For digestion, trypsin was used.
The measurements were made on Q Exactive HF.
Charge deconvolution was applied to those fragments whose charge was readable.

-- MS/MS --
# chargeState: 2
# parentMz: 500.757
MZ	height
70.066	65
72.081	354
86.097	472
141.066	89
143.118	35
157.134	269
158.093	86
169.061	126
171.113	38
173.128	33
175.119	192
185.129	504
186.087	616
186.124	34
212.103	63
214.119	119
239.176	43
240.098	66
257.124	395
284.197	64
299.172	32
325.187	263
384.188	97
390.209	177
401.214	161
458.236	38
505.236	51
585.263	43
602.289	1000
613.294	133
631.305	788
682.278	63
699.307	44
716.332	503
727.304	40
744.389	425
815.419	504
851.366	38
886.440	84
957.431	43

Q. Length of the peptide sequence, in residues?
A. The peptide has 9 residues.

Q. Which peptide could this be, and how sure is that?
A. ANALETPER (confidence 99%)

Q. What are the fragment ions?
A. 70.066 [immonium P], 86.097 [immonium L/I], 157.134 [int(AL-CO)], 158.093 [a2], 169.061 [b2-NH3], 175.119 [y1], 185.129 [int(AL)], 186.087 [b2], 240.098 [b3-NH3], 257.124 [b3], 299.172 [int(NAL)], 384.188 [y3-NH3], 401.214 [y3], 613.294 [y5-H2O], 631.305 [y5], 744.389 [y6], 815.419 [y7]